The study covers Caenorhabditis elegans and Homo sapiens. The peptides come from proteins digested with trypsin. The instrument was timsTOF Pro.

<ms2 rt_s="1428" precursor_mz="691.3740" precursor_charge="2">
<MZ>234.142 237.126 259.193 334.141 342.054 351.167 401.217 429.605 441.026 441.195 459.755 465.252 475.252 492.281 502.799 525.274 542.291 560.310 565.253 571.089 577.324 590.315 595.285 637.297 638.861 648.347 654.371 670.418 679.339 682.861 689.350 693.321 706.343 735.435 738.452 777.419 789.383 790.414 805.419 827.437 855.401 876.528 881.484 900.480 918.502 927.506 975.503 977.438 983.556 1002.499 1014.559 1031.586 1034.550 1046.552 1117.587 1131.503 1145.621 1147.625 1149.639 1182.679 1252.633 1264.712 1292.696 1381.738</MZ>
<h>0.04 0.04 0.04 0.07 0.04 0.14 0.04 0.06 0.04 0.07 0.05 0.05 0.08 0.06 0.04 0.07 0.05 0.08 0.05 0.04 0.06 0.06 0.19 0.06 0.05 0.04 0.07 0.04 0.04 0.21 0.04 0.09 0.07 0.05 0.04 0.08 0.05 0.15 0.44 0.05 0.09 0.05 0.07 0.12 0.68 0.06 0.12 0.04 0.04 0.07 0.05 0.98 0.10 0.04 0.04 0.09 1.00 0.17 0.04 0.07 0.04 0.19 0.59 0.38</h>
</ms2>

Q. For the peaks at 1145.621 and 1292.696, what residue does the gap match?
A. The two peaks differ by 147.075; this matches phenylalanine (F), residue mass 147.068.

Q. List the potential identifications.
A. KHPEVDVLINFA (99%)

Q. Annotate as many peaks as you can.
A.
y2	237.126
y3	351.167
y5	577.324
b6	706.343
b7	805.419
b8	918.502
b8++	459.755
b9	1031.586
b10	1145.621
b11	1292.696
y3-NH3	334.141
y5-NH3	560.310
y9-NH3	1002.499
b8-H2O	900.480
b9-NH3	1014.559
a7	777.419
parent-NH3++	682.861
parent	1381.738
int PEVD	441.195

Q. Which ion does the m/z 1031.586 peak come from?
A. What appears at m/z 1031.586 is b9, namely the first 9 residues (KHPEVDVLI), charge 1+.

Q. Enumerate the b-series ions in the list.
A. b6, b7, b8, b9, b10 and b11.

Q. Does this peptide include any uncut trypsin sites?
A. Uncut after K1; total 1.